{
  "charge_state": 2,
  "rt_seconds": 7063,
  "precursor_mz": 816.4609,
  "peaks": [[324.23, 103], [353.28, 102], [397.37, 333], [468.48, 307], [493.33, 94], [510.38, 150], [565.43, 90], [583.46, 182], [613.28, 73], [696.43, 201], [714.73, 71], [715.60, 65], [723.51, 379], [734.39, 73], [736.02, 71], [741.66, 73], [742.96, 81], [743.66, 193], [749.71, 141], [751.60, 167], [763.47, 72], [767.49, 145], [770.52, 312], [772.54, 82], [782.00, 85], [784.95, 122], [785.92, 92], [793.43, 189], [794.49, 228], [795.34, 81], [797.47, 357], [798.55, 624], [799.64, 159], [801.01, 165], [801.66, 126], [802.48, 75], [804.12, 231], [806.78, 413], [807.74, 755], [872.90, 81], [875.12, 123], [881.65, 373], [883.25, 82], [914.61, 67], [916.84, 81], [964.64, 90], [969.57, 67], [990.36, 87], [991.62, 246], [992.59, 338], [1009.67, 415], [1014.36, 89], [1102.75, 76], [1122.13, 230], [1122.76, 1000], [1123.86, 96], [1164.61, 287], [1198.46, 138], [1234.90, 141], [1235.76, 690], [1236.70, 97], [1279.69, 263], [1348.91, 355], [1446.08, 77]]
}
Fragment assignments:
353.28  y_3
397.37  b_3
468.48  y_4
510.38  b_4
565.43  y_5-18
583.46  y_5
696.43  y_6
714.73  y_13-18^2+
723.51  y_13^2+
751.60  b_6
767.49  y_7
807.74  prec-18^2+
881.65  y_8
991.62  y_9-18
992.59  y_9-17
1009.67  y_9
1122.76  y_10
1123.86  y_10 13C
1235.76  y_11
1236.70  y_11 13C
1279.69  b_11
1348.91  y_12
1446.08  y_13
Peptide: WPIIIQNAIDDLSK[+6.0201], probability 99%
PTMs: a heavy SILAC label on K14; Chemical formula: C69[13C]6H120N18O22; Error: +2.9 ppm; Matched intensity: 53%; Bond coverage: 11 of 13; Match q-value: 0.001; Source protein: Damage-control phosphatase YMR027W (YMR027W, Q04371); Position in protein: 24-37; Stretches of unproven order: L12-K14

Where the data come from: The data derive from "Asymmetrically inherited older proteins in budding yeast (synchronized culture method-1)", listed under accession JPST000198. The specimen is from Saccharomyces cerevisiae. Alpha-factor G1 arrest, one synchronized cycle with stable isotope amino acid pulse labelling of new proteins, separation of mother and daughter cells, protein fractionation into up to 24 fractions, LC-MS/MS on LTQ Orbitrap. The sample: material: mother cells; treatment: alpha-factor synchronization; time: one cell cycle after G1 release; fraction: fraction 3. enzyme=trypsin. The spectra were recorded on LTQ Orbitrap. The fragment scans are low resolution (about ±0.5 m/z).